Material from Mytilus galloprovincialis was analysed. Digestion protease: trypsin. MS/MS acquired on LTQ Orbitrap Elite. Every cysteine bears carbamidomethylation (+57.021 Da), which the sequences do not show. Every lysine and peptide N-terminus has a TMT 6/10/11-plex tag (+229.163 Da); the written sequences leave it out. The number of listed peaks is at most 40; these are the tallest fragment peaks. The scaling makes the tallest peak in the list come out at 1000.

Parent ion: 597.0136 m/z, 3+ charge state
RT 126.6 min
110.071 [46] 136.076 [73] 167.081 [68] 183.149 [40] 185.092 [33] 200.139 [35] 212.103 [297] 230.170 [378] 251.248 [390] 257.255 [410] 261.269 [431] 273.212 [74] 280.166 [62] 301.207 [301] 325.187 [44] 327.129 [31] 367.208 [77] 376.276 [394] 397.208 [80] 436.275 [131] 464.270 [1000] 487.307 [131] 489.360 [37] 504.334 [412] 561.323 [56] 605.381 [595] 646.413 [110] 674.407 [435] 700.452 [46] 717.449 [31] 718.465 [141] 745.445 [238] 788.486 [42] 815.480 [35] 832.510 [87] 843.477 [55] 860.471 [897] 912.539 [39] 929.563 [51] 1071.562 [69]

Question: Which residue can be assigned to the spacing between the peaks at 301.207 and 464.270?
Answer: A difference of 163.063 is observed; it matches tyrosine (Y), residue mass 163.063.

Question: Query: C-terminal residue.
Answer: The residue is lysine (K).

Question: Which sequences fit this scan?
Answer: AYPLADPNLTQK
Estimated confidence: firm

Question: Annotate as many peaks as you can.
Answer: 136.076 Y immonium, 212.103 internal PN, 230.170 cleaved tag, 273.212 a1, 301.207 b1, 325.187 internal PNL, 327.129 internal DPN, 376.276 y1, 397.208 internal PLAD, 436.275 a2, 464.270 b2, 487.307 y2-NH3, 504.334 y2, 561.323 b3, 605.381 y3, 646.413 a4, 674.407 b4, 700.452 y4-H2O, 717.449 a5, 718.465 y4, 745.445 b5, 815.480 y5-NH3, 832.510 y5, 860.471 b6, 912.539 y6-NH3, 929.563 y6, 1071.562 b8

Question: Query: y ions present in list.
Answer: y1, y2, y3, y4, y5 and y6.

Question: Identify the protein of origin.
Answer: Hexosyltransferase (MGAL_10B061145, A0A8B6H139), residues 342 to 353.